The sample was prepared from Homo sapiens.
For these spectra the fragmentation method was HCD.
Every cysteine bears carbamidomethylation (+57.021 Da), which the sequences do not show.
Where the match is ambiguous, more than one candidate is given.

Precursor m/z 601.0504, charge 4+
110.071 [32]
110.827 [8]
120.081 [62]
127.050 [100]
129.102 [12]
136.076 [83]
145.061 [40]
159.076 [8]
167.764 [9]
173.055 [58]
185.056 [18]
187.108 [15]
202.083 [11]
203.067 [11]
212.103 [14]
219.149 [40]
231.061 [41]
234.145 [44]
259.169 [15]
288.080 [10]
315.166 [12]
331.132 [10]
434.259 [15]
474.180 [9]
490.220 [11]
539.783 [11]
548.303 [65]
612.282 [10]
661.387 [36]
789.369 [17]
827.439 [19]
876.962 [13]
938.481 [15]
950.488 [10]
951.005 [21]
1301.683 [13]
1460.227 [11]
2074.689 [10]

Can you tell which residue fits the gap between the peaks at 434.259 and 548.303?
Gap of 114.044 observed, consistent with residue mass 114.043 for asparagine (N).

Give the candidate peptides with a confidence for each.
{"GDDDVFVNTHHILNYLNSLSK": "high"}

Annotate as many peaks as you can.
110.07 [H immonium], 120.08 [F immonium], 129.10 [y1-H2O+], 136.08 [Y immonium], 145.06 [a2+], 173.06 [b2+], 202.08 [int(NS)], 203.07 [int(DD-CO)], 231.06 [int(DD)], 234.15 [y2+], 288.08 [b3+], 315.17 [int(VNT)], 434.26 [y4+], 548.30 [y5+], 661.39 [y6+], 789.37 [b14++], 827.44 [y14++]

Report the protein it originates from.
N-acetyllactosaminide beta-1,3-N-acetylglucosaminyltransferase 2 (B3GNT2, Q9NY97), residues 244 to 264.

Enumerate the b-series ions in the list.
b2, b3 and b14.

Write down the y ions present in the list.
y2, y4, y5, y6 and y14.

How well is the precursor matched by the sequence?
m/z calculated: 601.0500. Resulting error: +0.6 ppm.